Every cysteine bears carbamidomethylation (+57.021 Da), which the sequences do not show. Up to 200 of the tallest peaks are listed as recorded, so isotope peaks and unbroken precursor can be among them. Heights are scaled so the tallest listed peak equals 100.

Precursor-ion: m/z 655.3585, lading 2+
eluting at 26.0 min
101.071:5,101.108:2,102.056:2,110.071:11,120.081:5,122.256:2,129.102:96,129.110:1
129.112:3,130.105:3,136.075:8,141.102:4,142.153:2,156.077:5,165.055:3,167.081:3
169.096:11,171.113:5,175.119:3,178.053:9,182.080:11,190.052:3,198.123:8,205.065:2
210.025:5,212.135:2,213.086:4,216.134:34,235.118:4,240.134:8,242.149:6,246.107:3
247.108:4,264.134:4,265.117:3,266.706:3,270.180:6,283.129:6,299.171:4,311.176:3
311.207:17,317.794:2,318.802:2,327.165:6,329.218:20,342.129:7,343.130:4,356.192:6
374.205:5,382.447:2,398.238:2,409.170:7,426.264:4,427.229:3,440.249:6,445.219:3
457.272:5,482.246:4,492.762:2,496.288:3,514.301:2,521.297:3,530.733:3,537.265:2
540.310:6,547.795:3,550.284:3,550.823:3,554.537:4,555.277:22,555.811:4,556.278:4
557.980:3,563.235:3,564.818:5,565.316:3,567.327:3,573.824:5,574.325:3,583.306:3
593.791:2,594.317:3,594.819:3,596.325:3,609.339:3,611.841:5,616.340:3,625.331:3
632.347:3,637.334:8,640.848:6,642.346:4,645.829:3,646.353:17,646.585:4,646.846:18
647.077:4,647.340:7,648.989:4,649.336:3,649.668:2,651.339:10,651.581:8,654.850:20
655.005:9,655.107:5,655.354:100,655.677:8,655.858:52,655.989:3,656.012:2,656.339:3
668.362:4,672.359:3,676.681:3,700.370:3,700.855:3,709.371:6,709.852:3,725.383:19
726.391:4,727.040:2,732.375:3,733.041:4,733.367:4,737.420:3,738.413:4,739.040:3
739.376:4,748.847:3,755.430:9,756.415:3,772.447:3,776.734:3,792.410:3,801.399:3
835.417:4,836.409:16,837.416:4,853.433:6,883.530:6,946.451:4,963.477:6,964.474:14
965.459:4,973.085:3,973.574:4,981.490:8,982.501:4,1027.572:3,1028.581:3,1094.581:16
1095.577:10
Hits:
* SKLQQGIKSGTY: 99%
Theoretical neutral mass: 1308.7038 Da; Matched intensity: 54%; Bond coverage: 10 of 11; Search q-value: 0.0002; Protein match: Exosome complex exonuclease RRP44 (DIS3, Q9Y2L1); Residues: 235-246; Species: Homo sapiens; Neutral mass: 1308.702 Da
Explained peaks:
mz,ion
101.07,immonium Q
101.11,immonium K
136.08,immonium Y
171.11,internal GI
182.08,y1+
198.12,b2-H2O+
216.13,b2+
242.15,internal LQ
246.11,internal SGT
265.12,y2-H2O+
283.13,y2+
299.17,internal QGI
311.21,b3-H2O+
329.22,b3+
374.21,internal KSGT
409.17,y4-H2O+
427.23,y8++
440.25,b4-NH3+
457.27,b4+
482.25,y9-H2O++
514.30,b10++
537.27,y5-H2O+
547.80,y10++
555.28,y5+
555.81,b11-H2O++
556.28,y5+ 13C
564.82,b11++
565.32,b11++ 13C
567.33,b5-H2O+
611.84,y11++
625.33,b6-NH3+
642.35,b6+
646.35,precursor-H2O++
646.85,precursor-NH3++
651.34,y6-NH3+
655.35,precursor++
655.86,precursor++ 13C
668.36,y6+
725.38,y7+
726.39,y7+ 13C
737.42,b7-H2O+
738.41,b7-NH3+
755.43,b7+
835.42,y8-H2O+
836.41,y8-NH3+
837.42,y8-NH3+ 13C
853.43,y8+
883.53,b8+
963.48,y9-H2O+
964.47,y9-NH3+
981.49,y9+
982.50,y9+ 13C
1027.57,b10+
1028.58,b10+ 13C
1094.58,y10+
1095.58,y10+ 13C

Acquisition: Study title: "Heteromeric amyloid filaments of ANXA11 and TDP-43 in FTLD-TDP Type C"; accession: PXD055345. The sample material stems from Homo sapiens. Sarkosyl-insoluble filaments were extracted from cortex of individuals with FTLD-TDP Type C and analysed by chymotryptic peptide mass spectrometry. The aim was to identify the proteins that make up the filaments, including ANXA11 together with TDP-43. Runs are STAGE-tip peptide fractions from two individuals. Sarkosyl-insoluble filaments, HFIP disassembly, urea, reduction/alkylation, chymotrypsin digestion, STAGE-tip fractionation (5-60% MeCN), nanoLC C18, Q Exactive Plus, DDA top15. Conditions of this sample: material: prefrontal cortex, sarkosyl-insoluble filament extract; clinical group: FTLD-TDP type C; extract: sarkosyl-insoluble, chymotrypsin digest; fraction: 3. The proteins underwent chymotrypsin digestion. Note that the data were acquired on Q Exactive Plus with HCD fragmentation.